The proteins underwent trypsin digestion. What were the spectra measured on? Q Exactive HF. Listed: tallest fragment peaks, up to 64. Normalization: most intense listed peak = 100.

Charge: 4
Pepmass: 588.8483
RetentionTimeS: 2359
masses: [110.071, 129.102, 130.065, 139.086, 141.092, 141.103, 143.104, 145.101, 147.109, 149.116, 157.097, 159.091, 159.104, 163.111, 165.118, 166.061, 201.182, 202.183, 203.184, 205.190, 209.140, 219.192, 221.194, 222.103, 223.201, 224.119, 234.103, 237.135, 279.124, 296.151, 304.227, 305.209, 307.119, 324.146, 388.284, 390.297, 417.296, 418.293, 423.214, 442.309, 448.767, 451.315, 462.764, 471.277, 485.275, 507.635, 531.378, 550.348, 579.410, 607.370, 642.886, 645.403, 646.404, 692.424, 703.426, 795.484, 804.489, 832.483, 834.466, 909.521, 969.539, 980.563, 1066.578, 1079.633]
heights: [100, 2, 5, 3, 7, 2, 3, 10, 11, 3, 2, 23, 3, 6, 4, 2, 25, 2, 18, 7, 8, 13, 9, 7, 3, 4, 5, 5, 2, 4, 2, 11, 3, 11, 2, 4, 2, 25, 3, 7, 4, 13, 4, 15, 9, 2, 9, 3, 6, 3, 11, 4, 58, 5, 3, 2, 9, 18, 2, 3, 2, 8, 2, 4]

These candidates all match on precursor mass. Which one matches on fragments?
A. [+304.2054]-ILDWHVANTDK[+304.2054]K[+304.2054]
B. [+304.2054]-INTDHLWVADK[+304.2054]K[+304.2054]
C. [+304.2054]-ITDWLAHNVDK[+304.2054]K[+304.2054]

A - [+304.2054]-ILDWHVANTDK[+304.2054]K[+304.2054].

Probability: 99%
Matched peaks: imm H = 110.071 | imm W = 159.091 | int(HV-CO) = 209.140 | int(HV) = 237.135 | int(WH-CO) = 296.151 | whole tag = 305.209 | int(WH) = 324.146 | a1 = 390.297 | b1 = 418.293 | int(WHV) = 423.214 | y2++ = 442.309 | y1 = 451.315 | b5++ = 485.275 | y8+++ = 507.635 | b2 = 531.378 | y4++ = 550.348 | y5++ = 607.370 | y6++ = 642.886 | b3 = 646.404 | y7++ = 692.424 | a4 = 804.489 | b4 = 832.483 | b5 = 969.539